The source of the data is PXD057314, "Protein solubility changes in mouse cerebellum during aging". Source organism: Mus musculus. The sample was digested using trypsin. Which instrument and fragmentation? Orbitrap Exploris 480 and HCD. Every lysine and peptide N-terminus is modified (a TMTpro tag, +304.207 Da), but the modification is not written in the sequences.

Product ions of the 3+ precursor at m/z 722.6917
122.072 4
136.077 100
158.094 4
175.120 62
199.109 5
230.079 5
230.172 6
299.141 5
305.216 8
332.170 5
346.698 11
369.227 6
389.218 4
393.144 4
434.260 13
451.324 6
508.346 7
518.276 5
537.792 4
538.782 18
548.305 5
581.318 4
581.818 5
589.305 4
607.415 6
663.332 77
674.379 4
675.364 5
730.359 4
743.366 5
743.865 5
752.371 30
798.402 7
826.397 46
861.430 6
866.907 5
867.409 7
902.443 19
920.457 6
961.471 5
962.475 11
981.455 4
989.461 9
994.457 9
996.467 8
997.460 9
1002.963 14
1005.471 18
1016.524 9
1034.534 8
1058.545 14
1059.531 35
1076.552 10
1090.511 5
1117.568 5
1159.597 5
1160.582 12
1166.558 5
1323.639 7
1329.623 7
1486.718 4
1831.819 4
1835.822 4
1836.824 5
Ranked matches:
1. ENDYYTPTGEFRVDR [99%]
Molecular formula: C89[13C]7H141N23[15N]2O32 | Precursor mass error: +8.4 ppm | Intensity explained: 74% | Cleavages seen: 9 of 14 | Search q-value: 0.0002 | Source protein: Dolichyl-diphosphooligosaccharide--protein glycosyltransferase subunit STT3A (Stt3a, P46978) | Position in protein: 614-628 | Species: Mus musculus | Measured neutral mass: 2165.053 Da | Residues the ladder does not order: P7-E10, F11-R12, V13-D14
Ions assigned: [(136.077, "imm. Y"), (663.332, "b3"), (175.120, "y1"), (826.397, "b4"), (1059.531, "y9-NH3"), (752.371, "y12²⁺"), (538.782, "y9²⁺"), (1058.545, "y9-H2O"), (434.260, "b1"), (1160.582, "y10-NH3"), (346.698, "y5²⁺"), (962.475, "y8-NH3"), (1076.552, "y9"), (989.461, "b5"), (305.216, "whole tag"), (867.409, "y14²⁺ iso1"), (1323.639, "y11-NH3"), (798.402, "a4"), (861.430, "y7-NH3"), (230.079, "int. ND"), (961.471, "a5"), (866.907, "y14²⁺"), (743.865, "y12-NH3²⁺"), (675.364, "y5-NH3"), (199.109, "int. TP"), (548.305, "b2"), (743.366, "y12-H2O²⁺"), (1159.597, "y10-H2O"), (1090.511, "b6"), (518.276, "int. FRVD"), (1486.718, "y12-NH3"), (674.379, "y5-H2O"), (589.305, "y10²⁺"), (158.094, "y1-NH3"), (393.144, "int. NDY"), (389.218, "y3")]